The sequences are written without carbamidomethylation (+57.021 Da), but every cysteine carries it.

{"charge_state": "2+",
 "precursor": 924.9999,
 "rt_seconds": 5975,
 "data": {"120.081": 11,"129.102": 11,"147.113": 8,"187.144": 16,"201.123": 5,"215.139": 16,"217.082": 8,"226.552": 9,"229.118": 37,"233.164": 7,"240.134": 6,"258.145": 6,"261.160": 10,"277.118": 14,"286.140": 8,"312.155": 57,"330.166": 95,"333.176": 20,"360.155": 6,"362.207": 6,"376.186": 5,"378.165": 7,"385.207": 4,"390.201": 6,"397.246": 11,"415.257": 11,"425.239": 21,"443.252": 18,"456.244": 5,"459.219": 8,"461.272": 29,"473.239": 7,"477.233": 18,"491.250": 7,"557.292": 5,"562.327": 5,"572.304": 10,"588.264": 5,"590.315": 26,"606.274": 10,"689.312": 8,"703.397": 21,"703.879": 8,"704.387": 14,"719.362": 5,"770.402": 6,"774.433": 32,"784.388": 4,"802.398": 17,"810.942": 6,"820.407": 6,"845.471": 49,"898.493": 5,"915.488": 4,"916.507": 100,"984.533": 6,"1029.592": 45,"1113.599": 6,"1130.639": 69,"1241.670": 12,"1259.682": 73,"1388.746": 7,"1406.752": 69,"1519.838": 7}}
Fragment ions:
* 147.113 = y1 +K
* 333.176 = y3 +GE
* 461.272 = y4 +K
* 703.397 = y6 +LE
* 774.433 = y7 +A
* 845.471 = y8 +A
* 916.507 = y9 +A
* 1029.592 = y10 +I
* 1130.639 = y11 +T
* 1406.752 = y13 +FE
* 703.879 = y13(2+)
* 1519.838 = y14 +L
* 810.942 = y15(2+) +T
* 229.118 = b2 +ID
* 330.166 = b3 +T
* 443.252 = b4 +L
* 590.315 = b5 +F
* 719.362 = b6 +E
* 820.407 = b7 +T
* 1259.682 = b12
* 129.102 = y1-H2O
* 258.145 = y2-H2O
* 898.493 = y9-H2O
* 312.155 = b3-H2O
* 425.239 = b4-H2O
* 572.304 = b5-H2O
* 802.398 = b7-H2O
* 915.488 = b8-H2O
* 1241.670 = b12-H2O
* 201.123 = a2
* 415.257 = a4
* 187.144 = internal TL-CO
* 215.139 = internal TL
* 217.082 = internal DT
* 233.164 = internal LF-CO
* 261.160 = internal LF
* 277.118 = internal FE
* 360.155 = internal FET-H2O
* 362.207 = internal TLF
* 378.165 = internal FET
* 385.207 = internal AALE
* 390.201 = internal LFE
* 477.233 = internal DTLF
* 491.250 = internal TLFE
* 120.081 = imm F
Best hit: IDTLFETIAAALEKGEK
Est. probability: 99%
Modified residues: none | Calculated mass: 1847.9880 Da | Intensity explained: 88% | Bonds covered: 14 of 16 | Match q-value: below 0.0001 | Measured neutral mass: 1847.985 Da | Peptide ends: one end was not made by the enzyme

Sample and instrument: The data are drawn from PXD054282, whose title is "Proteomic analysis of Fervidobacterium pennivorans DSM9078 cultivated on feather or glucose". Sample source (organism): Fervidobacterium pennivorans DSM 9078. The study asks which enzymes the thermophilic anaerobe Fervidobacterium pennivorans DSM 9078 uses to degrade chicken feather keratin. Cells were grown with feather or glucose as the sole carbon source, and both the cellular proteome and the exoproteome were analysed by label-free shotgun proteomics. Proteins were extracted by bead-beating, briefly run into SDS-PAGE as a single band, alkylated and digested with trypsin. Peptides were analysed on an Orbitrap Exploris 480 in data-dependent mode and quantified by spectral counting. Experimental condition: strain: DSM 9078; genome: CP003260. The digesting enzyme was trypsin. The instrument was Orbitrap Exploris 480.